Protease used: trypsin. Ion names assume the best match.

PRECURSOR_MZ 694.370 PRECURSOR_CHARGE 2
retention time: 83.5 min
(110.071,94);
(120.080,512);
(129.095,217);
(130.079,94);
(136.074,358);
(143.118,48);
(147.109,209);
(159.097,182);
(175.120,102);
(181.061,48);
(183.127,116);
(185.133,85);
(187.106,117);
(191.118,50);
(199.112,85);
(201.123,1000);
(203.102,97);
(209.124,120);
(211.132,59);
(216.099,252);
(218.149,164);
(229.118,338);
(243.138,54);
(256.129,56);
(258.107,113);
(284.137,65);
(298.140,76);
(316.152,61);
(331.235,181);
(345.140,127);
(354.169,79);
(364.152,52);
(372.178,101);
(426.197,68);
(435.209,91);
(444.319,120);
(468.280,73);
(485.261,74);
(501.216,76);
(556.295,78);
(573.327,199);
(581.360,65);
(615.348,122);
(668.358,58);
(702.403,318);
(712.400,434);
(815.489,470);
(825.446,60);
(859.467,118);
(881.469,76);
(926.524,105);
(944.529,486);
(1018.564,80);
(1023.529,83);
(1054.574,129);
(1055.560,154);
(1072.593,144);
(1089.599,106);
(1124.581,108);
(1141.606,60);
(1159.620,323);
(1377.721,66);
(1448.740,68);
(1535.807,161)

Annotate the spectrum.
[(218.15, "y2 +AK"), (331.24, "y3 +L"), (444.32, "y4 +I"), (702.40, "y6 +EE"), (815.49, "y7 +I"), (944.53, "y8 +E"), (1072.59, "y9 +Q"), (1159.62, "y10 +S"), (229.12, "b2 +DL"), (316.15, "b3 +S"), (926.52, "y8-H2O"), (1054.57, "y9-H2O"), (1055.56, "y9-NH3"), (1141.61, "y10-H2O"), (298.14, "b3-H2O"), (426.20, "b4-H2O"), (201.12, "a2"), (216.10, "int(SQ)"), (258.11, "int(QE)"), (345.14, "int(SQE)"), (354.17, "int(EIE-H2O)"), (372.18, "int(EIE)"), (485.26, "int(IEEI)"), (501.22, "int(EIEE)")]

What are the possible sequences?
DLSQEIEEILAK
Conf.: 99%

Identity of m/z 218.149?
m/z 218.149 represents y2, namely the last 2 residues (AK), charge 1+.

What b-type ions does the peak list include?
b2 and b3.

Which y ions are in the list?
y2, y3, y4, y6, y7, y8, y9 and y10.

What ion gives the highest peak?
The peak at m/z 201.123 is assigned to a2, which represents the first 2 residues (DL), charge 1+, minus CO.